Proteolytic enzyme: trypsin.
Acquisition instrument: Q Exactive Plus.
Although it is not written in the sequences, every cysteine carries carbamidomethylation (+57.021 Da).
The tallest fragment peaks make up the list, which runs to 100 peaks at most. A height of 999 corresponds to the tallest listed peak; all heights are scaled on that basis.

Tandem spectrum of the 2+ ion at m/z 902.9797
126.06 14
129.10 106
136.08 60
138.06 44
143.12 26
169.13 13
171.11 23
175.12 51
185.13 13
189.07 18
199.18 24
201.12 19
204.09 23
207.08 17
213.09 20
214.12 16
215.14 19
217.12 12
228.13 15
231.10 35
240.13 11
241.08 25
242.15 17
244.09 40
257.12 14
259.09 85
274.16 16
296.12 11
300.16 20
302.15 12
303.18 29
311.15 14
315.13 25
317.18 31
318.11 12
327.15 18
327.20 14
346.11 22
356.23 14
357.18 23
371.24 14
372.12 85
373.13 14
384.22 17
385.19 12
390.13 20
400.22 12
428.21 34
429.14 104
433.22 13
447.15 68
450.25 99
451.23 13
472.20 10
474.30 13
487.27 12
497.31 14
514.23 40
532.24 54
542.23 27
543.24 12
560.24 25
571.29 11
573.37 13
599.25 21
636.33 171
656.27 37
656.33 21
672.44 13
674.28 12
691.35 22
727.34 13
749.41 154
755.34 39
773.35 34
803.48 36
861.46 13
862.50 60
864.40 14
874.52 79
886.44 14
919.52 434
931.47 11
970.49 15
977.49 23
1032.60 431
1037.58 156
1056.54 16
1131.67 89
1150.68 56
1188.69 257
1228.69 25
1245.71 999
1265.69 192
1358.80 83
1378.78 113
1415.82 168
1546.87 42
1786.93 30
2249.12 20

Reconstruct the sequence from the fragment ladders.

Given a precursor m/z of 902.9797 and a charge of 2+, the neutral mass equals 1803.945 Da.

The y ladder begins at 19.018 (water plus a proton) and is read from the C-terminus:
y1 175.12: +156.10 = R
y2 303.18: +128.06 = Q
y3 450.25: +147.07 = F
y4 636.33: +186.08 = W
y5 749.41: +113.08 = L/I
y6 862.50: +113.09 = L/I
y7 919.52: +57.02 = G
y8 1032.60: +113.08 = L/I
y9 1131.67: +99.07 = V
y10 1188.69: +57.02 = G
y11 1245.71: +57.02 = G
y12 1358.80: +113.09 = L/I
y13 1415.82: +57.02 = G
y14 1546.87: +131.05 = M
MH+ minus the last y ion: 258.08 = a gap consistent with E + E

The b series is read from the N-terminus and starts from a proton (1.007):
b2 259.09: +258.08 = a gap consistent with E + E
b3 390.13: +131.04 = M
b4 447.15: +57.02 = G
b5 560.24: +113.09 = L/I
b(n) 674.28: +114.04 = a gap consistent with N, or G + G
b(n) 773.35: +99.07 = V
b(n) 886.44: +113.09 = L/I
b(n) 1056.54: +170.10 = a gap, perhaps A + V, or G + L/I

These singly charged ions give only part of the sequence: (258.08 Da)MGLGGVLGLLWFQR. Read L as L or I.

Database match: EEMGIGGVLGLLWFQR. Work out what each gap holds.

- EE: calculated 258.085, observed 258.08
Total: 1803.934 Da calculated, 1803.945 Da from the precursor.

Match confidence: high, 99%
Peaks accounted for:
* 1245.71 = y(11)
* 919.52 = y(7)
* 1032.60 = y(8)
* 1188.69 = y(10)
* 636.33 = y(4)
* 1415.82 = y(13)
* 749.41 = y(5)
* 429.14 = b(4)-H2O
* 450.25 = y(3)
* 1131.67 = y(9)
* 372.12 = b(3)-H2O
* 259.09 = b(2)
* 1358.80 = y(12)
* 447.15 = b(4)
* 862.50 = y(6)
* 532.24 = a(5)
* 175.12 = y(1)
* 1546.87 = y(14)
* 755.34 = b(8)-H2O
* 656.27 = b(7)-H2O
* 231.10 = a(2)
* 773.35 = b(8)
* 303.18 = y(2)
* 542.23 = b(5)-H2O
* 143.12 = int(GI-CO)
* 1228.69 = y(11)-NH3
* 560.24 = b(5)
* 241.08 = b(2)-H2O
* 171.11 = int(GI)
* 599.25 = b(6)-H2O
* 390.13 = b(3)
* 189.07 = int(MG)
* 1056.54 = b(11)
* 214.12 = int(GGV)
* 228.13 = int(GIG)
* 327.20 = int(IGGV)
* 886.44 = b(9)
* 433.22 = y(3)-NH3
* 318.11 = int(EMG)
* 674.28 = b(7)
* 302.15 = int(MGI)